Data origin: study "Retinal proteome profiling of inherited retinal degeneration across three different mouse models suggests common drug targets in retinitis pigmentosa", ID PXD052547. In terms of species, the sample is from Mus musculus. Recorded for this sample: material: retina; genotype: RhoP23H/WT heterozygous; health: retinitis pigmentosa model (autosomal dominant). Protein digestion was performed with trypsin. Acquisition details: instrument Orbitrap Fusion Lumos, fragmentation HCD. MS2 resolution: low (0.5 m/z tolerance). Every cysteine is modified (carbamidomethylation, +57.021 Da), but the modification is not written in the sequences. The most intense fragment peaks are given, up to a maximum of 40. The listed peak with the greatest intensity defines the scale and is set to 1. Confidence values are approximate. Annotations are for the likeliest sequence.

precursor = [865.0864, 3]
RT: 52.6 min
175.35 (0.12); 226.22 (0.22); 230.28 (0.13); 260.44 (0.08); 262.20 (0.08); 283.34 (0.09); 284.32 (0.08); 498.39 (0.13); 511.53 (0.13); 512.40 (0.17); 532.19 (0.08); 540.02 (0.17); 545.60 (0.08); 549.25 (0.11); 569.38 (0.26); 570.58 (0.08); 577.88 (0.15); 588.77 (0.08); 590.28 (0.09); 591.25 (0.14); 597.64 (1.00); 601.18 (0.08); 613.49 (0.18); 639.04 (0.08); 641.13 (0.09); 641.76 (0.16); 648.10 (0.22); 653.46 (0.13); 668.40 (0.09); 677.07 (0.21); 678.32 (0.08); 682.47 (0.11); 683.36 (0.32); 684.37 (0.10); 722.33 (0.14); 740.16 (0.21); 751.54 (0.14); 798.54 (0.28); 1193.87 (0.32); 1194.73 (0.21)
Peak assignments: y1 at 175.35; y5 at 569.38; y6 at 683.36; y7 at 798.54; y11 at 1193.87; y11++ at 597.64; y12++ at 641.13; b2 at 230.28; b6 at 653.46; b10++ at 512.40; b11++ at 577.88; b12++ at 613.49; y11-H2O++ at 588.77; b3-H2O at 283.34; b13-H2O++ at 648.10; b5-NH3 or y10++ at 549.25; b7-H2O or y21+++ at 722.33; y5 isotope at 570.58; y6 isotope at 684.37; y11 isotope at 1194.73
Rank 1: TQAQHSSPGEMASSPQGLDNPALLR with an M+1 precursor - 80% or TQAQHSSPGEMASSPQ(+0.98)GLDNPALLR - 5%
Source protein: Protein DDI1 homolog 2 (Ddi2, A2ADY9); Residues: 115-139; Organism: Mus musculus; Neutral mass: 2592.237 Da (M+1 peak)